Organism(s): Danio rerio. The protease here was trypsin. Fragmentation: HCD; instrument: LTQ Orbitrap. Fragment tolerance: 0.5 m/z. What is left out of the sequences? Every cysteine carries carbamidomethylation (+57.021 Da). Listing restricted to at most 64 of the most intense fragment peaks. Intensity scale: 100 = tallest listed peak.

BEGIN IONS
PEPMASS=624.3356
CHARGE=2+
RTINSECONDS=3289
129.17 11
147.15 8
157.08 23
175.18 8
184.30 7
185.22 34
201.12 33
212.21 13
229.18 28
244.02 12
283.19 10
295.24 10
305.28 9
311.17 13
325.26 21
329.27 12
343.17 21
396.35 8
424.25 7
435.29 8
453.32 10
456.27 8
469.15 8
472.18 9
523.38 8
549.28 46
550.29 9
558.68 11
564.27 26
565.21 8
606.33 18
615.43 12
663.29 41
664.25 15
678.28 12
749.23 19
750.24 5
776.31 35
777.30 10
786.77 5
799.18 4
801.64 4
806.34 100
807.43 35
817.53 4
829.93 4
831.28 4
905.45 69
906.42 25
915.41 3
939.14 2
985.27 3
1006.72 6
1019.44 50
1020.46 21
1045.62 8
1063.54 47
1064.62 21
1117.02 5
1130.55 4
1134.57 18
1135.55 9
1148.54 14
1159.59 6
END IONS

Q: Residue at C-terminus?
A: Residue: lysine (K).

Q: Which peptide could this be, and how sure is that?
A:
#1 IAGTVGAEPFSAK (99%)

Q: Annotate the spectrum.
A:
147.15,y1
305.28,y3
549.28,y5
678.28,y6
749.23,y7
806.34,y8
905.45,y9
453.32,y9^2
1063.54,y11
1134.57,y12
185.22,b2
343.17,b4
129.17,y1-H2O
201.12,y2-NH3
435.29,y4-NH3
1045.62,y11-H2O
523.38,y11-H2O^2
325.26,b4-H2O
424.25,b5-H2O
157.08,a2
915.41,a10
615.43,prec-H2O^2
550.29,y5 13C
750.24,y7 13C
807.43,y8 13C
906.42,y9 13C
1064.62,y11 13C
1135.55,y12 13C

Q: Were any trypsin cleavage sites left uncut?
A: None.